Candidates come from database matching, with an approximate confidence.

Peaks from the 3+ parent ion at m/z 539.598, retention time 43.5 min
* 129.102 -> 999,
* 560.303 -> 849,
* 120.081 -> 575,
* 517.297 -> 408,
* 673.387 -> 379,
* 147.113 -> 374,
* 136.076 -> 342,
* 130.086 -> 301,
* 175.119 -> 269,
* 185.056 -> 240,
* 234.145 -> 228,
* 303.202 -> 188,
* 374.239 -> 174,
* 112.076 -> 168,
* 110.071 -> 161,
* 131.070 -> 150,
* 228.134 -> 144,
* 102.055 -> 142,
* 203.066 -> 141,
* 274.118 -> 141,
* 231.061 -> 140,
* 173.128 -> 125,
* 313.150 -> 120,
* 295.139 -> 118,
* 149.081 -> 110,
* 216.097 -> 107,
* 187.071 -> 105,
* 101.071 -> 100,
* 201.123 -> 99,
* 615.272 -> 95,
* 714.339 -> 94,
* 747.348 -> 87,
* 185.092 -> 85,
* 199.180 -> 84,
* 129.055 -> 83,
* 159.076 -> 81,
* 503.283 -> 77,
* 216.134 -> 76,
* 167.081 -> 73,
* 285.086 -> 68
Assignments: 147.11 is y1+, 303.20 is y2+, 374.24 is y3+, 503.28 is y4+, 560.30 is y5+, 673.39 is y6+, 231.06 is b2+, 129.10 is y1-H2O+, 130.09 is y1-NH3+, 203.07 is a2+, 295.14 is internal-PSQ-H2O, 313.15 is internal-PSQ, 615.27 is internal-PSQSTN, 101.07 is imm(Q), 102.06 is imm(E)
Putative IDs:
1. DDPSQSTNVLGEAK[Formyl]K	90%
Modifications: formylation on K14
Molecular formula: C66H109N19O28
Monoisotopic mass: 1615.7689 Da
Cleavages seen: 7 of 14
Measured neutral mass: 1615.772 Da

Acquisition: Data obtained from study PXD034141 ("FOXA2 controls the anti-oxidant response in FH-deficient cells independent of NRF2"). Source organism: Mus musculus. The sample: strain: Fh1fl/fl cell line; material: cells; genotype: wild type (Fh1 floxed); time: 48 hours culture; extract: RIME immunoprecipitation, on-bead tryptic digest. Proteolysis: trypsin. Instrument = Q Exactive HF; fragmentation = HCD.